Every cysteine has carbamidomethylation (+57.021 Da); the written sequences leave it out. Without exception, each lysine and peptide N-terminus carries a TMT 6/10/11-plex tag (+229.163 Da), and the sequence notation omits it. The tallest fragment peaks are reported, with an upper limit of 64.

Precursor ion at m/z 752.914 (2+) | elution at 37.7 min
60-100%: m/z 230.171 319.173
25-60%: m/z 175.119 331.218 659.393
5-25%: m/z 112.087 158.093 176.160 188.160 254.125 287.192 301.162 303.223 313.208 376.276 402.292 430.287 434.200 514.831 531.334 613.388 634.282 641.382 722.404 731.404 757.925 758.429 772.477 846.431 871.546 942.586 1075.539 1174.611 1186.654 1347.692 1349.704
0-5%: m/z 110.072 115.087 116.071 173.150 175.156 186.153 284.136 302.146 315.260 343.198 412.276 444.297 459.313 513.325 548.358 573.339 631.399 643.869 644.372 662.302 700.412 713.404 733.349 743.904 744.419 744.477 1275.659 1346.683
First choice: TVTQLVAEDGSR (confident)
PTMs: only the fixed ones | Formula: C60[13C]4H110N17[15N]O23 | Theoretical neutral mass: 1503.8096 Da | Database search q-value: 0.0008
Fragment ions:
m/z 175.119: y1
m/z 319.173: y3
m/z 434.200: y4
m/z 634.282: y6
m/z 733.349: y7
m/z 846.431: y8
m/z 1075.539: y10
m/z 1174.611: y11
m/z 331.218: b1
m/z 430.287: b2
m/z 531.334: b3
m/z 659.393: b4
m/z 772.477: b5
m/z 871.546: b6
m/z 942.586: b7
m/z 1186.654: b9
m/z 158.093: y1-NH3
m/z 301.162: y3-H2O
m/z 302.146: y3-NH3
m/z 412.276: b2-H2O
m/z 513.325: b3-H2O
m/z 641.382: b4-H2O
m/z 303.223: a1
m/z 402.292: a2
m/z 631.399: a4
m/z 743.904: precursor-H2O 2+
m/z 343.198: TQL internal
m/z 112.087: imm(R-NH3)
m/z 230.171: whole tag

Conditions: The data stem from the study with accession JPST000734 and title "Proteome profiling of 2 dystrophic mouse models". organism=Mus musculus. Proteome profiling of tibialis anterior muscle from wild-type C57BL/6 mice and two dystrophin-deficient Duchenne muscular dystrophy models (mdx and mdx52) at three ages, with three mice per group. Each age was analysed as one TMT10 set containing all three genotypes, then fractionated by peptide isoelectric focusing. Sample details: strain: C57BL/6 background; material: tibialis anterior muscle; health: mixed: healthy and Duchenne muscular dystrophy models; multiplexed genotypes: wild type, mdx, mdx52 (3 mice each); fraction: IEF fraction 36. The peptides come from proteins digested with trypsin. MS/MS on Q Exactive, fragmentation by HCD.